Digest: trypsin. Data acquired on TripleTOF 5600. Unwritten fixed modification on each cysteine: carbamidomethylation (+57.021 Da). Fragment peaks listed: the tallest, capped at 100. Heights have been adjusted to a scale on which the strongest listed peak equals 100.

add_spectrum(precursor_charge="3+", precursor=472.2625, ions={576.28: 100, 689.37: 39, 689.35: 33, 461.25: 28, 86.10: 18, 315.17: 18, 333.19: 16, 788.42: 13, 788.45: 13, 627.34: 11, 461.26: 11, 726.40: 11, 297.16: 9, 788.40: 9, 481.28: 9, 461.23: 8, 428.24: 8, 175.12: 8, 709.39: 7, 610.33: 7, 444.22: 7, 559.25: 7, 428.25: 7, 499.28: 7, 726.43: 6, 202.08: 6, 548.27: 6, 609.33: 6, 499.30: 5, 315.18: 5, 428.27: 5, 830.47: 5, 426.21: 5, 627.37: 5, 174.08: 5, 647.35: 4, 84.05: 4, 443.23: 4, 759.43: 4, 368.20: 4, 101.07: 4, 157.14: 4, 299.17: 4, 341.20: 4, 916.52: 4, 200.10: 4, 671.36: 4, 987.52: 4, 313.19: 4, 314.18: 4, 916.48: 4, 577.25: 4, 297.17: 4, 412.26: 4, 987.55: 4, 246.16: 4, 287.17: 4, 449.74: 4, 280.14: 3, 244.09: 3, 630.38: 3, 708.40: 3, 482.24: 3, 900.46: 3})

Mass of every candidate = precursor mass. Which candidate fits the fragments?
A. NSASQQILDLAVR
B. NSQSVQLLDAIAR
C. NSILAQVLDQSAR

The peptide is NSILAQVLDQSAR (C). b and y ions matched: 3 for A, 3 for B and 15 for C.

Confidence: 99%
Fragment annotation:
576.28  y5
689.35  y6
461.25  y4
86.10  immonium L/I
315.17  b3
333.19  y3
788.42  y7
627.34  b6
726.40  b7
297.16  b3-H2O
481.28  b5-H2O
175.12  y1
709.39  b7-NH3
444.22  y4-NH3
559.25  y5-NH3
428.25  b4
499.28  b5
202.08  b2
609.33  b6-H2O
315.18  y3-H2O
174.08  a2
443.23  y4-H2O
101.07  immonium Q
299.17  internal AQV
671.36  y6-H2O
987.52  y9
916.48  y8
412.26  internal LAQV
246.16  y2
287.17  a3
449.74  y8-H2O^2
244.09  internal DQ
708.40  b7-H2O